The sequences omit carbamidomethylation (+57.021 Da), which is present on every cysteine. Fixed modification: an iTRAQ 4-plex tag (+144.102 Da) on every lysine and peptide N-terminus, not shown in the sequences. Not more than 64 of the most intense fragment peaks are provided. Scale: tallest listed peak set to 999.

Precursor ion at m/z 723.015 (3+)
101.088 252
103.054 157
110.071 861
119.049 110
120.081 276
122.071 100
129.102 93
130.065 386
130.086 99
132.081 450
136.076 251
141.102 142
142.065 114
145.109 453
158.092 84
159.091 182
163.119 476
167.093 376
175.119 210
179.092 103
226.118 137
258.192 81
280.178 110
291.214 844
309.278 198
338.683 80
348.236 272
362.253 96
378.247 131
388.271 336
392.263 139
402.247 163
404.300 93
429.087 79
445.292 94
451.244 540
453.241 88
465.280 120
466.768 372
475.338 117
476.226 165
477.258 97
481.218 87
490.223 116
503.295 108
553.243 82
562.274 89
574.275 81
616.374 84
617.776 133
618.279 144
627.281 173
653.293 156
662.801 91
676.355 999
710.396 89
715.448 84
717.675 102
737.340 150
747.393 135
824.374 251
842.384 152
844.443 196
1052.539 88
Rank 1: LSCSYSHWSAPAPQCK
Chance of being right: 99%
PTMs: only the fixed ones
Matched intensity: 47%
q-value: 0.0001
Protein: C4b-binding protein alpha chain (C4BPA, P04003)
Taxon: Homo sapiens
Fragment ions:
110.071: imm. H
136.076: imm. Y
145.109: intact tag
159.091: imm. W
226.118: internal-PQ
258.192: b1
291.214: y1
338.683: y4++
451.244: y2
477.258: a3
481.218: b7-H2O++
490.223: b7++
562.274: y3-NH3
574.275: b4-H2O
617.776: b9-H2O++
618.279: b9-H2O++ isotope
653.293: b10-H2O++
676.355: y4
737.340: b5-H2O
747.393: y5
824.374: b6-H2O
842.384: b6
844.443: y6

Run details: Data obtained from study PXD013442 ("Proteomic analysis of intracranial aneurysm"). The sample originates from Homo sapiens. Experimental condition: material: brain vessel tissue; groups in itraq mix: control and three intracranial aneurysm subgroups (pooled). Proteolysis was carried out with trypsin. For these measurements the instrument was LTQ Orbitrap and fragmentation was done by HCD.